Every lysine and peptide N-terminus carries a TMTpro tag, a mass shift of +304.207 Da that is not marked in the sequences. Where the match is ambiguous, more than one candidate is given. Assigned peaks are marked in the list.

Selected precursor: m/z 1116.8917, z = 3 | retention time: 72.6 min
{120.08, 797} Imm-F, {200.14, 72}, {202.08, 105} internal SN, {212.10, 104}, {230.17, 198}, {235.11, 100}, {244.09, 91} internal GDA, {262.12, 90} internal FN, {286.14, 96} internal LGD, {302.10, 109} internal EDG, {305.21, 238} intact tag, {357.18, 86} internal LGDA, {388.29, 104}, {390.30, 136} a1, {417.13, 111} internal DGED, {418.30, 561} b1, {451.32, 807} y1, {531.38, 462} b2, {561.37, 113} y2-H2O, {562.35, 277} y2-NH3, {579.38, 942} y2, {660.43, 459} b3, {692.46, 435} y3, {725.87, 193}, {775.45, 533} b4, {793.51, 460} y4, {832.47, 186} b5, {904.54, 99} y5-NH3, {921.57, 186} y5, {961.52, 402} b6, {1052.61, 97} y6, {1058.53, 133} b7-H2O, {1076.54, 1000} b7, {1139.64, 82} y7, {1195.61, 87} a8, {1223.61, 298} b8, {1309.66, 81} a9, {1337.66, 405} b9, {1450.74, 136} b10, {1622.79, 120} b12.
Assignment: LLEDGEDFNLGDALDSSNSMQTIQK - firm
PTMs: only the fixed ones | Chemical formula: C130[13C]14H232N32[15N]4O52S | Backbone bonds with an ion: 18 of 24 | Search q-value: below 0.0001 | Species: Homo sapiens | Residues the ladder does not order: G11-D12, A13-N18

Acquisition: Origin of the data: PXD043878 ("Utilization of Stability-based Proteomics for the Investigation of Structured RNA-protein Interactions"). Derived from Homo sapiens. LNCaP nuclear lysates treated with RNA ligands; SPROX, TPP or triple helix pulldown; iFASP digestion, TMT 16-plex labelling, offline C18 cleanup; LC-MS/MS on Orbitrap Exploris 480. Conditions of this sample: strain: LNCaP; material: nuclear lysate. Digested with trypsin. Instrument: Orbitrap Exploris 480; fragmentation: HCD.